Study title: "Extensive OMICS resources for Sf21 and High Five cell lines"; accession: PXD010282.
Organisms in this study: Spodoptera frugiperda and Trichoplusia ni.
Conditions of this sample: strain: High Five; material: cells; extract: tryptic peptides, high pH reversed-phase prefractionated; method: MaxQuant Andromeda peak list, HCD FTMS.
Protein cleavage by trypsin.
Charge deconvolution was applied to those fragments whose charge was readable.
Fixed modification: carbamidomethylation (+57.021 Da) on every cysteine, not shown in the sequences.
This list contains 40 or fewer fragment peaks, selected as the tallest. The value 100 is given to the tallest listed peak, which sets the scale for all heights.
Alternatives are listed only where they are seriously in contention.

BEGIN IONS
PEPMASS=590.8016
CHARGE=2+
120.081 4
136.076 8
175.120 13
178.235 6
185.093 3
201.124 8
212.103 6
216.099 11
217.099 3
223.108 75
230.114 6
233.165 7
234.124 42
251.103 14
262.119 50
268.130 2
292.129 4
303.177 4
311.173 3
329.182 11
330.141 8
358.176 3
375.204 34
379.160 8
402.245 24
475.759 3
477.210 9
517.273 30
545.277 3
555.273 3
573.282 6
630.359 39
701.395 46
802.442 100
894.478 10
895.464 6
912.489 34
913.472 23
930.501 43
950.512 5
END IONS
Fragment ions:
175.120 y1
303.177 y2
402.245 y3
517.273 y4
630.359 y5
701.395 y6
802.442 y7
930.501 y8
251.103 b2
379.160 b3
912.489 y8-H2O
913.472 y8-NH3
223.108 a2
212.103 int QT-H2O
230.114 int QT
292.129 int YQ
136.076 Imm-Y
Assignment: SYQTALDVQR
Certainty: confident
PTMs: none | Chemical formula: C50H81N15O18 | Precursor error: +0.2 ppm | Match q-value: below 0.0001 | Precursor neutral mass: 1179.589 Da | Residues the ladder does not order: S1-Y2